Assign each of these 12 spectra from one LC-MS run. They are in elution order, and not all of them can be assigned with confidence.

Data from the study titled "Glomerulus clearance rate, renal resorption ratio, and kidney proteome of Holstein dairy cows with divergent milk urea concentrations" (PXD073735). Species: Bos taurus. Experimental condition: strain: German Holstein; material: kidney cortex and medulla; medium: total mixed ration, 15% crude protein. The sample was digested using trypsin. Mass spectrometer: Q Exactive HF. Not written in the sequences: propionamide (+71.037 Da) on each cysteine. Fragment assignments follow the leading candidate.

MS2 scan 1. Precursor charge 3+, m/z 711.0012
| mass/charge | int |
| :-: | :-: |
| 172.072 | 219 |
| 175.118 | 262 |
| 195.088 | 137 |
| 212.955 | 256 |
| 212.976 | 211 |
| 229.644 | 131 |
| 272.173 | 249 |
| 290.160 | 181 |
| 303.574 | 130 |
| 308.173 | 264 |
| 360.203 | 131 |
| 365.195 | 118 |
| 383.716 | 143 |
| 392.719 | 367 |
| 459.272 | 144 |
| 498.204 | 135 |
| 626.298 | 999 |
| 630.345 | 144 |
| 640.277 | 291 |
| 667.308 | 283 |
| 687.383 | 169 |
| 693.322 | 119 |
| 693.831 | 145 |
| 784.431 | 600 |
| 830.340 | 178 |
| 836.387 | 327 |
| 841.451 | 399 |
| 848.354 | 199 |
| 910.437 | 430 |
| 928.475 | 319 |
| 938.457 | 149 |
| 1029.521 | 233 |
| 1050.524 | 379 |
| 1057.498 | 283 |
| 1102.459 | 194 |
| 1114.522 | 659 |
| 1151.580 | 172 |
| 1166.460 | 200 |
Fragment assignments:
175.118: y_1 +R
272.173: y_2 +P
630.345: y_6
687.383: y_7 +G
784.431: y_8 +P
392.719: y_8^2
841.451: y_9 +G
928.475: y_10 +S
1029.521: y_11 +T
830.340: b_11
1102.459: b_15
383.716: y_8-H2O^2
172.072: internal GGG
Candidate peptides:
1. AAGPGSGSGMGGGSATSGPGTGSLPR: probable, 90%
Chemical formula: C84H139N29O34S
Bonds covered: 9 of 25
Measured neutral mass: 2129.982 Da

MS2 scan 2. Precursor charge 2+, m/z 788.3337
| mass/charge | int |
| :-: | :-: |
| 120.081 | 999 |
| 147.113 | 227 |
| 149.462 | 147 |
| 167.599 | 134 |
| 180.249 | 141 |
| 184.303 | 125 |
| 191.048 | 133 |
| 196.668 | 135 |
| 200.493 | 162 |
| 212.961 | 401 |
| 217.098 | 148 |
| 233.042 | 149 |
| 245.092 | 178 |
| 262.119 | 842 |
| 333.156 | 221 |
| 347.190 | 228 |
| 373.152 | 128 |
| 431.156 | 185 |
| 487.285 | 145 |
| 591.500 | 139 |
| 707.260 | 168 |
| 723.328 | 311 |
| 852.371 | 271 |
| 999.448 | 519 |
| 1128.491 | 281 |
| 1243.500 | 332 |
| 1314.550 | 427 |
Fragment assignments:
147.113: y_1 +K
347.190: y_3 +AE
723.328: y_6 +NM[Dioxidation]V
852.371: y_7 +E
999.448: y_8 +F
1128.491: y_9 +E
1243.500: y_10 +D
1314.550: y_11 +A
262.119: b_2 +FN
333.156: b_3 +A
245.092: b_2-NH3
431.156: b_4-NH3
707.260: b_6-NH3
120.081: immonium F
Candidate peptides:
1. FNADEFENM[Dioxidation]VAEK: probable, 85%
Chemical formula: C67H98N16O26S
Bonds covered: 8 of 12
Measured neutral mass: 1574.653 Da

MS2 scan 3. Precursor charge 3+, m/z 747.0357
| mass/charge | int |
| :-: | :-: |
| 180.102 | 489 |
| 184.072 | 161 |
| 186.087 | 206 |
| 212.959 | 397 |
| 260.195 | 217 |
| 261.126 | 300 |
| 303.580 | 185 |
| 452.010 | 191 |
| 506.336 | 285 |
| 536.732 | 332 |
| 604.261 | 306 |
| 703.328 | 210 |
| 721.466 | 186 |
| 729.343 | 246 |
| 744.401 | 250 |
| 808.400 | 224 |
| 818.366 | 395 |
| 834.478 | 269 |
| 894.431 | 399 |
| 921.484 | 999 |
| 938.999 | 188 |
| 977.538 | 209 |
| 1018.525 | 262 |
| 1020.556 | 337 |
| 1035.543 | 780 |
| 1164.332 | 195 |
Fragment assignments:
260.195: y_2 +LK
506.336: y_4 +FV
834.478: y_7 +NDV
1035.543: y_9 +NS
261.126: b_2 +IM[Oxidation]
604.261: b_5 +EVD
703.328: b_6 +V
818.366: b_7 +D
1018.525: y_9-NH3
Candidate peptides:
1. IM[Oxidation]EVDVDANSLNSNDVFVLK with an M+1 precursor: probable, 85%
Chemical formula: C96H156N24O35S
Bonds covered: 8 of 19
Measured neutral mass: 2238.085 Da (M+1 peak)

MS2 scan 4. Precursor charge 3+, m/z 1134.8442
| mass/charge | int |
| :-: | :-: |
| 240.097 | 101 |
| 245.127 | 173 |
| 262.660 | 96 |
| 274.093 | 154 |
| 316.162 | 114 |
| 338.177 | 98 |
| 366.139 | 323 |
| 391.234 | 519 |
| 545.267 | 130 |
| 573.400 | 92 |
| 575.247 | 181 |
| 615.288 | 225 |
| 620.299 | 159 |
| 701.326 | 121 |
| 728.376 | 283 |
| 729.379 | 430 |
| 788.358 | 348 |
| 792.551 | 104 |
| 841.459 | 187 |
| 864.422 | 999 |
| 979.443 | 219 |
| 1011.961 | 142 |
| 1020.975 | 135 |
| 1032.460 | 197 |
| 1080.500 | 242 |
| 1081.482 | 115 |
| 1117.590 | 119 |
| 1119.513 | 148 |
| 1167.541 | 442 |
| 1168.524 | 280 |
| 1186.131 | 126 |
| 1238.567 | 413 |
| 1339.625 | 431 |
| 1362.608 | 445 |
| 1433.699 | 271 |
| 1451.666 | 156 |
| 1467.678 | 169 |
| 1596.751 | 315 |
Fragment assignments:
391.234: y_3 +PFK
620.299: y_6 +GGD
864.422: y_8 +PF
979.443: y_9 +D
1080.500: y_10 +T
1167.541: y_11 +S
1238.567: y_12 +A
1339.625: y_13 +T
1467.678: y_14 +Q
788.358: b_8
1032.460: b_10 +PF
1362.608: b_13 +QSD
545.267: y_5-H2O
1011.961: y_19-NH3^2
615.288: b_12-H2O^2
245.127: internal PF
575.247: internal PFQSD
701.326: internal PFAEQQ
Candidate peptides:
1. GADPFKGDPFQSDPFAEQQTASTDPFGGDPFK with an M+1 precursor: likely, 70%
2. GADPFKGDPFQSDPFAEQ[Deamidated]QTASTDPFGGDPFK: unlikely, 15%
Measured neutral mass: 3401.511 Da (M+1 peak)

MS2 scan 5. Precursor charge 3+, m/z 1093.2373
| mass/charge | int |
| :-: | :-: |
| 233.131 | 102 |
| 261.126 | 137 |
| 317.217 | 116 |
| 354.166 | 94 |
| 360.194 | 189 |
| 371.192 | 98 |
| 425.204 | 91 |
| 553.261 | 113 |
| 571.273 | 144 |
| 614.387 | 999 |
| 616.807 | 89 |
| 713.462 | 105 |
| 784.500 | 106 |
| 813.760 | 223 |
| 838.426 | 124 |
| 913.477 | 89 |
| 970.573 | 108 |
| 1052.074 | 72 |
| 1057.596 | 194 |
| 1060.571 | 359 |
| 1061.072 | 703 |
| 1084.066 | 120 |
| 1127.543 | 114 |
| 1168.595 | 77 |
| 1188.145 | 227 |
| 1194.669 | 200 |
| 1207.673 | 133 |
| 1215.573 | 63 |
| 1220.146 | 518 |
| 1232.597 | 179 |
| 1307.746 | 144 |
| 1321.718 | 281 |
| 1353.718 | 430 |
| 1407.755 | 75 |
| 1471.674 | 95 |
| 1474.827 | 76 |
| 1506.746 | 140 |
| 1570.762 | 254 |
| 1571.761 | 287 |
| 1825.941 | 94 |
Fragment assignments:
1232.597: y_11
616.807: y_11^2
1220.146: y_22^2
1353.718: y_25^2 +PGL
371.192: b_3 +QLE
571.273: b_5 +AE
838.426: b_8 +PGL
1215.573: y_11-NH3
1188.145: y_22-CH4SO^2
1321.718: y_25-CH4SO^2
354.166: b_3-NH3
425.204: b_4-NH3
553.261: b_5-H2O
Candidate peptides:
1. QLEAEPGLPPVQPLFITVDPERDTVAAM[Oxidation]AR with an M+1 precursor: possible, 60%
Measured neutral mass: 3276.690 Da (M+1 peak)

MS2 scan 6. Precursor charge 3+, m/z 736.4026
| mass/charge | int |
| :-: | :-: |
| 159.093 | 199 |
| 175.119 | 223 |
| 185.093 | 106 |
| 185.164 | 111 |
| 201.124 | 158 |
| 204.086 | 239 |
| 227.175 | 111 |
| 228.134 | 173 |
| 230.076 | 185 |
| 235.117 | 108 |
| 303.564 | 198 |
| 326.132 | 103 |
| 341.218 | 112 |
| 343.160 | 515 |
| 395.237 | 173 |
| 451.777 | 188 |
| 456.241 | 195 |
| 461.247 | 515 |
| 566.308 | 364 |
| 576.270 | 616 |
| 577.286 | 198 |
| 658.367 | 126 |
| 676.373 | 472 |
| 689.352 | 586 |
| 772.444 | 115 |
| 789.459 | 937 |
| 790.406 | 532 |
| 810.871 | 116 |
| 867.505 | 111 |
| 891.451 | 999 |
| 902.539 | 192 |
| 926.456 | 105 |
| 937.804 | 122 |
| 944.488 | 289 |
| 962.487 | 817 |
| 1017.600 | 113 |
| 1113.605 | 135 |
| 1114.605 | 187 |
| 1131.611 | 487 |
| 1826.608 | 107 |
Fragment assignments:
175.119: y_1 +R
461.247: y_4 +TQG
576.270: y_5 +D
689.352: y_6 +L
790.406: y_7 +T
891.451: y_8 +T
962.487: y_9 +A
235.117: b_2 +HP
676.373: b_6
789.459: b_7 +L
395.237: b_7^2
902.539: b_8 +L
451.777: b_8^2
1131.611: b_10 +ND
566.308: b_10^2
658.367: b_12^2 +LA
944.488: y_9-H2O
772.444: b_7-NH3
1113.605: b_10-H2O
1114.605: b_10-NH3
227.175: internal LL
228.134: internal LN
230.076: internal ND
341.218: internal LLN
343.160: internal LND
456.241: internal LLND
Candidate peptides:
1. HPQTIVLLNDLATTLDTQGR with an M+1 precursor: confident, 99%
Chemical formula: C95H160N28O32
Bonds covered: 12 of 19
Measured neutral mass: 2206.186 Da (M+1 peak)

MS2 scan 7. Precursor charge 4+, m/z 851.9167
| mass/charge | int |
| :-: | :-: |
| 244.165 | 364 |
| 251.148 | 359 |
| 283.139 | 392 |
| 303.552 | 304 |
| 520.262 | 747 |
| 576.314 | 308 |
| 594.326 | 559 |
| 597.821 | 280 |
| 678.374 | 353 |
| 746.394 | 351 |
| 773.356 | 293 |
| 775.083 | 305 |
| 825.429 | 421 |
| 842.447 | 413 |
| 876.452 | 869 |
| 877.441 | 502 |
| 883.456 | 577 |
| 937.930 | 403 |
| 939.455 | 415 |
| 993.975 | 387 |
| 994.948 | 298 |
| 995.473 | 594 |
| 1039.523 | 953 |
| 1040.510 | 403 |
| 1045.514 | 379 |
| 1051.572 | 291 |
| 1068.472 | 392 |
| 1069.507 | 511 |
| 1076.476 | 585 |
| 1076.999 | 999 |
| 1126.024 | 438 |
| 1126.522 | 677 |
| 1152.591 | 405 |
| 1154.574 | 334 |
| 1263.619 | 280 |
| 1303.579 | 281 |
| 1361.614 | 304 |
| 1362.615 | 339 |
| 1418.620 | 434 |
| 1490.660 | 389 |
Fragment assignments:
746.394: y_6
883.456: y_7 +H
1069.507: y_9 +AD
1361.614: y_11 +YE
1490.660: y_12 +E
937.930: y_16^2
994.948: y_17^2 +N
1076.476: y_18^2 +Y
1126.024: y_19^2 +V
251.148: b_2 +HL
594.326: b_5 +LET
876.452: b_8 +PGQ
1039.523: b_9 +Y
520.262: b_9^2
1152.591: b_10 +L
576.314: b_5-H2O
283.139: internal PGQ
1126.522: y_19^2+i
1362.615: y_11+i
Candidate peptides:
1. HLLETPGQYLVYNGDLVEYEADHMAQLQR with an M+2 precursor: probable, 90%
Chemical formula: C151H228N40O48S
Bonds covered: 13 of 28
Measured neutral mass: 3403.638 Da (M+2 peak)

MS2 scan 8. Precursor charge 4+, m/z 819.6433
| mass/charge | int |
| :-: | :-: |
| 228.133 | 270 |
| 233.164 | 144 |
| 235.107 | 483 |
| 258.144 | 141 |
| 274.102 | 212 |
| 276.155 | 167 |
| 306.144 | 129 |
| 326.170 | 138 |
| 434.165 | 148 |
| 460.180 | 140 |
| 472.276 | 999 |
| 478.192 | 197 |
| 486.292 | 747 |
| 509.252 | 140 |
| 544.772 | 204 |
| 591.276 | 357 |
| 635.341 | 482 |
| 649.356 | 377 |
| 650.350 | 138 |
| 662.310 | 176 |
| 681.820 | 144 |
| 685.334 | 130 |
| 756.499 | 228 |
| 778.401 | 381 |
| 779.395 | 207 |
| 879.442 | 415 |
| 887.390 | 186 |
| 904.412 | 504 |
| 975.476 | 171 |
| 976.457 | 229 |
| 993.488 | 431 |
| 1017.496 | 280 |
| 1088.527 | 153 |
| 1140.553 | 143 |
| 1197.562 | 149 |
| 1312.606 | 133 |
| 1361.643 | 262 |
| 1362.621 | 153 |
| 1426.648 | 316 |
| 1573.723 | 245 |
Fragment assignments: no assignments
Candidate peptides: not identified
Measured neutral mass: 3274.544 Da

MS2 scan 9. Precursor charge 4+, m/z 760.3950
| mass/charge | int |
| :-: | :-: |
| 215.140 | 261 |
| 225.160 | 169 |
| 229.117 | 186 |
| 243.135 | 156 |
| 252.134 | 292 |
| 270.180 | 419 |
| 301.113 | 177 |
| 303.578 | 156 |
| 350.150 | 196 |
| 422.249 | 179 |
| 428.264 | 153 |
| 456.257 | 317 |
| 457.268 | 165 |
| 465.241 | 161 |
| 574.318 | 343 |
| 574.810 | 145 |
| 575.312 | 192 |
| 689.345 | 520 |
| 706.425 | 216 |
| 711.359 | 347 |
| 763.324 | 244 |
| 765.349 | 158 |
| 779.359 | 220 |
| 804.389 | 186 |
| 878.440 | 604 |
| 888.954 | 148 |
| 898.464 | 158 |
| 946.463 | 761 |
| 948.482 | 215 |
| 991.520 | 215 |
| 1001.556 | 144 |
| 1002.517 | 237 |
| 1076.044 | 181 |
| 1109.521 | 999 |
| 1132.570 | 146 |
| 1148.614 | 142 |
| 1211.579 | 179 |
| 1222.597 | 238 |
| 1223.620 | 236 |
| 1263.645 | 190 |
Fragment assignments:
574.318: y_5
689.345: y_6 +D
946.463: y_8 +WA
1109.521: y_9 +Y
1222.597: y_10 +I
270.180: b_3 +GLV
456.257: b_4 +W
243.135: y_4-H2O^2
1148.614: b_11-H2O
428.264: a_4
301.113: internal DAN
Candidate peptides:
1. GLVWPNGLTLDYEQNLIYWADANLEK with an M+3 precursor: possible, 60%
2. GLVWPN[Deamidated]GLTLDYEQNLIYWADANLEK with an M+2 precursor: unlikely, 20%
Measured neutral mass: 3037.551 Da (M+3 peak)

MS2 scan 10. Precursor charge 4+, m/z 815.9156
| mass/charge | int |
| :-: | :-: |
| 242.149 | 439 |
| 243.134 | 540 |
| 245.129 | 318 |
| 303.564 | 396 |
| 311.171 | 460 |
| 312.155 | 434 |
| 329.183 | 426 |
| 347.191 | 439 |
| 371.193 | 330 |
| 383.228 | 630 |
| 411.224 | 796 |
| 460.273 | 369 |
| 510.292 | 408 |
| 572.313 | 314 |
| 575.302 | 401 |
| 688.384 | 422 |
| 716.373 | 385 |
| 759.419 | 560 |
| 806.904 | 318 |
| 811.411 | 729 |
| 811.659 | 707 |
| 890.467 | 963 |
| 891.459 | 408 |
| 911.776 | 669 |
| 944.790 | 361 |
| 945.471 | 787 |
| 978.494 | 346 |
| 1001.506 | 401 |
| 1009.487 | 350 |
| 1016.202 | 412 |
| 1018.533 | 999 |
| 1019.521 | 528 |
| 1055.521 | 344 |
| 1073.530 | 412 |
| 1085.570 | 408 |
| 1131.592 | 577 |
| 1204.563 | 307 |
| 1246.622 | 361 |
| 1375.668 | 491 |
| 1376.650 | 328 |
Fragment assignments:
347.191: y_3 +AEK
460.273: y_4 +L
575.302: y_5 +D
688.384: y_6 +I
759.419: y_7 +A
890.467: y_8 +M
1018.533: y_9 +Q
1131.592: y_10 +I
1246.622: y_11 +D
1375.668: y_12 +E
911.776: y_24^3
944.790: y_25^3 +V
329.183: b_3 +QSI
1001.506: y_9-NH3
1009.487: y_17-NH3^2
311.171: b_3-H2O
312.155: b_3-NH3
411.224: b_4-NH3
510.292: b_5-NH3
811.411: prec-NH3^4
242.149: internal IQ
811.659: prec-NH3^4+i
Candidate peptides:
1. QSIVVAASSRPEMDKWVEDIQMAIDLAEK with an M+1 precursor: probable, 90%
Chemical formula: C141H231N37O47S2
Bonds covered: 13 of 28
Measured neutral mass: 3259.633 Da (M+1 peak)

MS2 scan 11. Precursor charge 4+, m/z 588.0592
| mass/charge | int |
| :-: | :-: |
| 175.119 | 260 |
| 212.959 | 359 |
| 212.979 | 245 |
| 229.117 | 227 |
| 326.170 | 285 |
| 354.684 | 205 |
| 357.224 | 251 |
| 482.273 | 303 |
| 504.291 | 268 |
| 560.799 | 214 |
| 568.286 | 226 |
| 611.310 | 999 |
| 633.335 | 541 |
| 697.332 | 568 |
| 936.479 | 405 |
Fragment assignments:
175.119: y_1 +R
568.286: y_4 +FVM[Oxidation]
697.332: y_5 +E
482.273: b_4
611.310: b_5 +E
354.684: b_6^2 +P
936.479: b_8 +LD
560.799: b_10^2 +LA
357.224: y_3-CH4SO
504.291: y_4-CH4SO
633.335: y_5-CH4SO
229.117: internal LD
326.170: internal PLD
Candidate peptides:
1. DRPIEPLDLAVFWVEFVM[Oxidation]R with an M+1 precursor: probable, 90%
Chemical formula: C110H166N26O29S
Bonds covered: 8 of 18
Measured neutral mass: 2348.208 Da (M+1 peak)

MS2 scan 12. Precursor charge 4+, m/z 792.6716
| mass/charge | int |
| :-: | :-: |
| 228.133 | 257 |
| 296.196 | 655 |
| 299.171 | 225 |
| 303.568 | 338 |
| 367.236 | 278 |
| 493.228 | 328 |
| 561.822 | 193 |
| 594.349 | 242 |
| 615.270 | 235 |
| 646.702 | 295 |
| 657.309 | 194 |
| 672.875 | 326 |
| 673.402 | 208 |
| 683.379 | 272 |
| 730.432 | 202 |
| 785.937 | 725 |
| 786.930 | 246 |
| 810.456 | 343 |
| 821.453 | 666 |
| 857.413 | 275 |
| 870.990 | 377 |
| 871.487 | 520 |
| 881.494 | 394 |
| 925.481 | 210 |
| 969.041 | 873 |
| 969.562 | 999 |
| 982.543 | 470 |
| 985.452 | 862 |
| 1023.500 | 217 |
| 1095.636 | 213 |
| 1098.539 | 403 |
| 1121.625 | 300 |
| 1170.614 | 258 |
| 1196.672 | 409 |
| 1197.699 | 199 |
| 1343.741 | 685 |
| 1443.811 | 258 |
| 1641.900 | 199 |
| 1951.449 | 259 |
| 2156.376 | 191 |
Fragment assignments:
673.402: y_6
810.456: y_7 +H
881.494: y_8 +A
982.543: y_9 +T
1095.636: y_10 +L
1196.672: y_11 +T
1343.741: y_12 +F
785.937: y_15^2 +GAV
1641.900: y_16 +A
821.453: y_16^2
870.990: y_17^2 +V
969.041: y_19^2 +PV
657.309: b_6
985.452: b_9 +AQE
1098.539: b_10 +L
228.133: internal VAG
296.196: internal PVV
299.171: internal QAV
367.236: internal PVVA
871.487: y_17^2+i
Candidate peptides:
1. ILDDEAAQELMPVVAGAVFTLTAHLSQAVR with an M+2 precursor: probable, 90%
Chemical formula: C140H229N37O44S
Bonds covered: 14 of 29
Measured neutral mass: 3166.657 Da (M+2 peak)